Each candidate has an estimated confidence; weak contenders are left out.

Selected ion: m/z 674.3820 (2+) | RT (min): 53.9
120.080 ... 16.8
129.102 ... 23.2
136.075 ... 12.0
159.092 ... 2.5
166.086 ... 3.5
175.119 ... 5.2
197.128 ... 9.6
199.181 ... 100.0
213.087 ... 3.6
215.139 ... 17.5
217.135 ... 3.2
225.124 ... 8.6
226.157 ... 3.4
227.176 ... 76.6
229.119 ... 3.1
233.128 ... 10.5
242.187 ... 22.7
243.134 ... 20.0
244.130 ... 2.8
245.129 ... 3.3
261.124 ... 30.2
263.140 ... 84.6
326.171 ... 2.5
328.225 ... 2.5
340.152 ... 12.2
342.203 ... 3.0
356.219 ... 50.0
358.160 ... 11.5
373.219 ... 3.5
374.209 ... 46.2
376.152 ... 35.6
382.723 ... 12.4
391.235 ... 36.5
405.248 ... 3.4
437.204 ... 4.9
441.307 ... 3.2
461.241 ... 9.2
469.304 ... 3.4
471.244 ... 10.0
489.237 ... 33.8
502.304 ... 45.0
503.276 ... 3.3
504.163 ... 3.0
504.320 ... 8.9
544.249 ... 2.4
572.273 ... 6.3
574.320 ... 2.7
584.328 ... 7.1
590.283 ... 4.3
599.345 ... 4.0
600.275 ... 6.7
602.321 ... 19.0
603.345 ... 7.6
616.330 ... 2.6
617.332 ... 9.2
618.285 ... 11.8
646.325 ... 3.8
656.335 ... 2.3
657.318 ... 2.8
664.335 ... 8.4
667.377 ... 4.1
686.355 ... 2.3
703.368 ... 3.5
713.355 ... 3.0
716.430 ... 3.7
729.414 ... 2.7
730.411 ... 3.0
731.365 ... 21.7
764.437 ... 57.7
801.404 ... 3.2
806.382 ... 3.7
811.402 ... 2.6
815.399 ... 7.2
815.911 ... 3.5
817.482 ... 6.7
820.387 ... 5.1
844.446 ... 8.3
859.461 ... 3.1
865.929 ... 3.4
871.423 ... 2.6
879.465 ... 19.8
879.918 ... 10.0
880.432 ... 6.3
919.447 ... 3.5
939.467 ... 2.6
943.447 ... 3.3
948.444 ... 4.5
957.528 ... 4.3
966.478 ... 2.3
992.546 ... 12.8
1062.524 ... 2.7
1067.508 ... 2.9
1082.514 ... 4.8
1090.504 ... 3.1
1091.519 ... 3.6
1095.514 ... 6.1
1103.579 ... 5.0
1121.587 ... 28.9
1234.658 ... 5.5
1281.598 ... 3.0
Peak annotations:
y1 166.086
y2 263.140
y3 391.235
y4 504.320
y5 667.377
y6 764.437
y6++ 382.723
y7 879.465
y8 992.546
y9 1121.587
y10 1234.658
b2 227.176
b3 356.219
b4 469.304
b5 584.328
b7 844.446
b8 957.528
y2-H2O 245.129
y3-NH3 374.209
y9-H2O 1103.579
a2 199.181
a3 328.225
a4 441.307
internal DP 213.087
internal LE-CO 215.139
internal LE-H2O 225.124
internal KP 226.157
internal ID 229.119
internal PY-CO 233.128
internal LK 242.187
internal LE 243.134
internal PY 261.124
internal IDP 326.171
internal EID-H2O 340.152
internal EID 358.160
internal DPY 376.152
internal YLK 405.248
internal LEID 471.244
internal IDPY 489.237
internal PYLK 502.304
imm F 120.080
imm Y 136.075
Leading candidate: LLEIDPYLKPF (confidence 99%)
PTMs: none
Calculated monoisotopic mass: 1346.7486 Da
Bond coverage: 10 of 10
Measured neutral mass: 1346.749 Da

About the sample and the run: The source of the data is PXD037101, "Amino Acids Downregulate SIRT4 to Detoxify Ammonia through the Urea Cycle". Sample organism: Mus musculus. Sample conditions: material: liver; extract: carbamyl-lysine peptide immunoenrichment. Protease used: trypsin. Spectra from Orbitrap Fusion Lumos, fragmentation method HCD.